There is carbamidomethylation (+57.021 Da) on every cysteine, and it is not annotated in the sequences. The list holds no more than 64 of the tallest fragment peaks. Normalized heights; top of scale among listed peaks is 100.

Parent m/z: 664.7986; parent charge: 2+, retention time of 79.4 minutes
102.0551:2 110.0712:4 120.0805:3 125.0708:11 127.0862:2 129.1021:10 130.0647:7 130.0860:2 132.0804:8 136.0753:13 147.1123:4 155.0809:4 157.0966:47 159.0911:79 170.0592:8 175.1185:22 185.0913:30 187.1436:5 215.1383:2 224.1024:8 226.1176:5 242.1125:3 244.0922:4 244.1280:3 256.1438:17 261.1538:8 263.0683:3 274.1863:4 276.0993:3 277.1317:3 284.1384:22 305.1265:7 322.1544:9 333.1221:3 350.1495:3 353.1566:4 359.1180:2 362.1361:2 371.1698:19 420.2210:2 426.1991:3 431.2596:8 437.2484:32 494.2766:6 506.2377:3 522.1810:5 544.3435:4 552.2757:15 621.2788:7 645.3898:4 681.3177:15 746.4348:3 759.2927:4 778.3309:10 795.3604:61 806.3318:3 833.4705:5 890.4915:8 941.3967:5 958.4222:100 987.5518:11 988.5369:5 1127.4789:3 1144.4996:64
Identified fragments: 175.1185 -> y1, 274.1863 -> y2, 437.2484 -> y3, 552.2757 -> y4, 681.3177 -> y5, 795.3604 -> y6, 958.4222 -> y7, 1144.4996 -> y8, 621.2788 -> y9++, 185.0913 -> b2, 371.1698 -> b3, 420.2210 -> y3-NH3, 778.3309 -> y6-NH3, 941.3967 -> y7-NH3, 1127.4789 -> y8-NH3, 353.1566 -> b3-H2O, 157.0966 -> a2, 244.0922 -> internal-NE, 256.1438 -> internal-PW-CO, 284.1384 -> internal-PW, 322.1544 -> internal-WY-CO, 350.1495 -> internal-WY, 359.1180 -> internal-NED, 522.1810 -> internal-YNED, 102.0551 -> immonium E, 136.0753 -> immonium Y, 159.0911 -> immonium W
Top hit: SPWYNEDYVR
Probability: 0.99
Backbone bonds with an ion: 9 of 9
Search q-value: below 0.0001
Source protein: CRYAB (MEDL_63267, A0A8S3VBZ7)
Location: 67-76
Organism: Mytilus edulis
Precursor neutral mass: 1327.583 Da
Order not fixed by the main ion series: none

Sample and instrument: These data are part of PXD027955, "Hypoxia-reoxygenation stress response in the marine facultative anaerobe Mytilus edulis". Source species: Mytilus edulis. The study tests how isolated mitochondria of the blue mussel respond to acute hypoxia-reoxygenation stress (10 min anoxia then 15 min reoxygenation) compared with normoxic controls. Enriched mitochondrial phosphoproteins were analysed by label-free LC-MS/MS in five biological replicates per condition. Sample conditions: material: digestive gland mitochondria; extract: phosphoprotein enrichment; treatment: hypoxia-reoxygenation (10 min anoxia, 15 min reoxygenation). Proteolysis: trypsin. MS instrument: Q Exactive.